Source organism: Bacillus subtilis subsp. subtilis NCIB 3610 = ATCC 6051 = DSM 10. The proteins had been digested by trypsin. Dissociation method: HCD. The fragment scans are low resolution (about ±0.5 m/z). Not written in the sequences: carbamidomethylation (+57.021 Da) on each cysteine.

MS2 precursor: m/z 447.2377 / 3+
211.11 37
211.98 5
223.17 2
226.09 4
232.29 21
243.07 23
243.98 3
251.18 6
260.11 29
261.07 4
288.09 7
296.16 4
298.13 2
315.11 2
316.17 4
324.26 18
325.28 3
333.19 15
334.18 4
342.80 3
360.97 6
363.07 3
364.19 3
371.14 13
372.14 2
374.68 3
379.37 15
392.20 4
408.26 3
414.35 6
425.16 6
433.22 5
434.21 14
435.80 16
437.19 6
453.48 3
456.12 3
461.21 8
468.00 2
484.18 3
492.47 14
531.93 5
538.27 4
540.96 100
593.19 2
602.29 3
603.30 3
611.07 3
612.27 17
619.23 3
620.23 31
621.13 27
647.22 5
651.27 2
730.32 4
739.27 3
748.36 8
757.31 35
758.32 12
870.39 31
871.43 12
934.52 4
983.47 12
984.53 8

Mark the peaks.
333.19 (y2 +WK); 434.21 (y3 +T); 620.23 (y4 +W); 757.31 (y5 +H); 379.37 (y5++); 870.39 (y6 +I); 435.80 (y6++); 983.47 (y7 +L); 492.47 (y7++); 540.96 (y8++ +P); 260.11 (b2 +VC); 315.11 (y2-H2O); 602.29 (y4-H2O); 739.27 (y5-H2O); 243.07 (b2-NH3); 612.27 (y9-NH3++ or y9-H2O++); 758.32 (y5 iso1); 871.43 (y6 iso1); 984.53 (y7 iso1)

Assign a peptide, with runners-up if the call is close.
VCPLIHWTWK
Probability: 99%

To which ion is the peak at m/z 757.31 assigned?
m/z 757.31 is assigned as y5, that is, the last 5 residues (HWTWK), charge 1+.

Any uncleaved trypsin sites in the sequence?
None present.

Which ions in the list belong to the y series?
y2, y3, y4, y5, y6, y7 and y8.